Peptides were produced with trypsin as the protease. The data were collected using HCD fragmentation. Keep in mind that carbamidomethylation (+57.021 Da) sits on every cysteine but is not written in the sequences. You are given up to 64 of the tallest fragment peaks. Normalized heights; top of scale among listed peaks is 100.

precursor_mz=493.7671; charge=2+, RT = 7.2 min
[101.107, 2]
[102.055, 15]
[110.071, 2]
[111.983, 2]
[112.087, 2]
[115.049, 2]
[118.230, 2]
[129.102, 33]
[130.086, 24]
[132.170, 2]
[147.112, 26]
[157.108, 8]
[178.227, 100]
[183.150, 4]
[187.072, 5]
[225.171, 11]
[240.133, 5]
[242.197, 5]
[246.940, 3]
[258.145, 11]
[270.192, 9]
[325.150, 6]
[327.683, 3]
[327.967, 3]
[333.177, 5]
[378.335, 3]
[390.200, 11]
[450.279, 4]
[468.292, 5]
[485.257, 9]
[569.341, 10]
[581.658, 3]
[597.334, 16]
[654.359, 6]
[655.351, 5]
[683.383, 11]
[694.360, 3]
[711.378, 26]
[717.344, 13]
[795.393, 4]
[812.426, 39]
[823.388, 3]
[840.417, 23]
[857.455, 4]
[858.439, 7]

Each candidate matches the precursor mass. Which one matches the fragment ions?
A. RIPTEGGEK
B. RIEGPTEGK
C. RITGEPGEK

A
Matched ions (b and y): 11 for A, 7 for B and 8 for C.

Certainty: firm
Matched peaks: 101.107 -> imm(K); 102.055 -> imm(E); 112.087 -> imm(R-NH3); 115.049 -> internal GG; 129.102 -> y1-H2O; 130.086 -> y1-NH3; 147.112 -> y1; 187.072 -> internal EG; 242.197 -> a2; 258.145 -> y2-H2O; 270.192 -> b2; 327.683 -> b6 2+; 333.177 -> y3; 390.200 -> y4; 450.279 -> b4-H2O; 468.292 -> b4; 485.257 -> prec-NH3 2+; 569.341 -> a5; 597.334 -> b5; 654.359 -> b6; 683.383 -> a7; 694.360 -> b7-NH3; 711.378 -> b7; 717.344 -> y7; 812.426 -> y8-H2O; 823.388 -> b8-NH3; 840.417 -> b8